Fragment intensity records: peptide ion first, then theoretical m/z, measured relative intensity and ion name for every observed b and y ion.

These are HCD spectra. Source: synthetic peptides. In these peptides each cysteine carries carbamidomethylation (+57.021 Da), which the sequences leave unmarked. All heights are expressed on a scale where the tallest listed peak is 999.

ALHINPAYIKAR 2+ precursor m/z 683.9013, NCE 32
175.119(97) "y1"
185.128(13) "b2"
246.156(37) "y2"
322.187(999) "b3"
374.251(25) "y3"
409.748(32) "y7^2"
435.271(185) "b4"
487.335(20) "y4"
549.314(166) "b5"
591.841(363) "y10^2"
648.383(19) "y11^2"
650.398(18) "y5"
721.436(35) "y6"
818.488(710) "y7"
932.531(950) "y8"
1045.615(487) "y9"
1182.674(42) "y10"

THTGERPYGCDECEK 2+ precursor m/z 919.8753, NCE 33
147.113(153) "y1"
239.114(999) "b2"
276.155(168) "y2"
340.162(233) "b3"
436.186(380) "y3"
526.226(101) "b5"
565.229(414) "y4"
637.765(103) "b11^2"
680.256(121) "y5"
682.327(253) "b6"
702.286(169) "b12^2"
782.301(222) "b13^2"
800.822(441) "y13^2"
840.286(56) "y6"
846.823(463) "b14^2"
869.351(283) "y14^2"
897.308(158) "y7"
942.443(119) "b8"
999.464(68) "b9"
1157.424(194) "y9"
1159.495(48) "b10"
1274.522(547) "b11"
1313.525(101) "y10"
1403.564(240) "b12"
1499.589(193) "y12"
1600.637(280) "y13"
1692.638(59) "b14"

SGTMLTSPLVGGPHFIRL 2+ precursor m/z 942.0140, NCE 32
246.108(257) "b3"
288.203(76) "y2"
377.149(129) "b4"
401.287(70) "y3"
490.233(87) "b5"
498.293(26) "y9^2"
548.355(70) "y4"
591.281(47) "b6"
603.361(140) "y11^2"
646.877(50) "y12^2"
678.313(25) "b7"
697.401(44) "y13^2"
782.467(66) "y6"
819.463(16) "y15^2"
839.489(107) "y7"
888.450(19) "b9"
896.510(545) "y8"
995.578(190) "y9"
1108.663(68) "y10"
1205.715(999) "y11"
1292.747(554) "y12"
1335.673(21) "b14"
1393.795(492) "y13"
1506.879(100) "y14"